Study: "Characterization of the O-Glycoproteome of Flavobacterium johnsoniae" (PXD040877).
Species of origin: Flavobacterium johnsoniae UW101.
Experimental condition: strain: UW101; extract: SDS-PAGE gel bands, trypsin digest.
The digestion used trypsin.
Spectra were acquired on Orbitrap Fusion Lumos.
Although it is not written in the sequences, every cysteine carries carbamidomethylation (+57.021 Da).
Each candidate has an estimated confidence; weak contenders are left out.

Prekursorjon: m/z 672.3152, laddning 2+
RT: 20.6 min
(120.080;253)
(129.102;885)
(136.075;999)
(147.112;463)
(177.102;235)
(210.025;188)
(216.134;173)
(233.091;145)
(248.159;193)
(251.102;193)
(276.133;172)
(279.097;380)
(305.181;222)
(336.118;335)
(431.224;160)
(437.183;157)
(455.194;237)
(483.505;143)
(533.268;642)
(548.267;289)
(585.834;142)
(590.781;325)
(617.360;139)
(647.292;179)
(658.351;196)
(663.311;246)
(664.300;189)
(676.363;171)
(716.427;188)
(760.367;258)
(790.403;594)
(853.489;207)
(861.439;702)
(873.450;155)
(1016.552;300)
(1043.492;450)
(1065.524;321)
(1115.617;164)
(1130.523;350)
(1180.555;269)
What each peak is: 136.075 is imm Y, 129.102 is y1-H2O, 861.439 is y8, 533.268 is y10++, 790.403 is y7, 147.112 is y1, 279.097 is b2, 336.118 is b3, 590.781 is y11++, 1065.524 is y10, 548.267 is y5, 1180.555 is y11, 120.080 is imm F, 663.311 is precursor-H2O++, 305.181 is y3, 658.351 is y6-H2O, 248.159 is y2, 251.102 is a2, 276.133 is GFA internal, 676.363 is y6, 431.224 is y8++
Possible peptides:
  YN(deam)GFANKNEGTK - 0.99
Modified residues: deamidation on N2
Formula: C58H86N16O21
Calculated monoisotopic mass: 1342.6153 Da
Share of listed intensity explained: 67%
Cleavages seen: 10 of 11
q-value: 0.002
From protein: Beta-lactamase (Fjoh_4788, A5FAH8)
Neutral mass: 1342.616 Da